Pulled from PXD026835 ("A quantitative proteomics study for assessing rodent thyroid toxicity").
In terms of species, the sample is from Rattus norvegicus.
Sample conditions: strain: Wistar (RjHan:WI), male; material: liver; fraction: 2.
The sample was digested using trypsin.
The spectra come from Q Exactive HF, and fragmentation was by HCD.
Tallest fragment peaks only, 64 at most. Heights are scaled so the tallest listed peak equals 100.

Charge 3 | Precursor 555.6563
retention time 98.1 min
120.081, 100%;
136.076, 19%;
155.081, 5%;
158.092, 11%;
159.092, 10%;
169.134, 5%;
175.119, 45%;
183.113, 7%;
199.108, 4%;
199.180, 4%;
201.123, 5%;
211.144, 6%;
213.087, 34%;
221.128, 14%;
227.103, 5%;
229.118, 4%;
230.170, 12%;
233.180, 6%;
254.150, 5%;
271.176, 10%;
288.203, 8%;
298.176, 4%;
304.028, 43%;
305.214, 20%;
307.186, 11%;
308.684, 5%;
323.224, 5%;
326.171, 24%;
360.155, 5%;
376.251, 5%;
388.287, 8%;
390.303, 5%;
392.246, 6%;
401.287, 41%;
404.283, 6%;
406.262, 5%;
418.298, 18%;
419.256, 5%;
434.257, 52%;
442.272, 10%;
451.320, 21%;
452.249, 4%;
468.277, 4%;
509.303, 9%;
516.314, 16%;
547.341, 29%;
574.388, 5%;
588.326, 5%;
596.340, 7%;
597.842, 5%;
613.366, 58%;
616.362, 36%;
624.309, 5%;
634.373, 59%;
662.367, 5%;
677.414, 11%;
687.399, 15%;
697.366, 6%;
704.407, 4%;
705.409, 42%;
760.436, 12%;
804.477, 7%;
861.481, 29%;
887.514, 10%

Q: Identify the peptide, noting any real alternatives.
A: (tmtpro)-ELSAVTFPDIIR
Assignment confidence: 99%

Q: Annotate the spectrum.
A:
imm F: 120.081
b(3): 634.373
y(5): 613.366
b(1): 434.257
y(1): 175.119
b(4): 705.409
y(3): 401.287
internal-PD: 213.087
b(2): 547.341
y(7): 861.481
internal-PDI: 326.171
whole tag: 305.214
y(4): 516.314
b(4)-H2O: 687.399
y(6): 760.436
y(5)^2+: 307.186
y(1)-NH3: 158.092
a(4): 677.414
y(2)-NH3: 271.176
b(6)-H2O: 887.514
y(2): 288.203
y(5)-NH3: 596.340
b(5): 804.477
internal-LS-H2O: 183.113
a(1): 406.262
internal-FPD: 360.155
internal-LS: 201.123
internal-DI: 229.118

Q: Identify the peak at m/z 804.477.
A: Ion b(5) is the peak at m/z 804.477: the first 5 residues (ELSAV), charge 1+.

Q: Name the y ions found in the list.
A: y1, y2, y3, y4, y5, y6 and y7.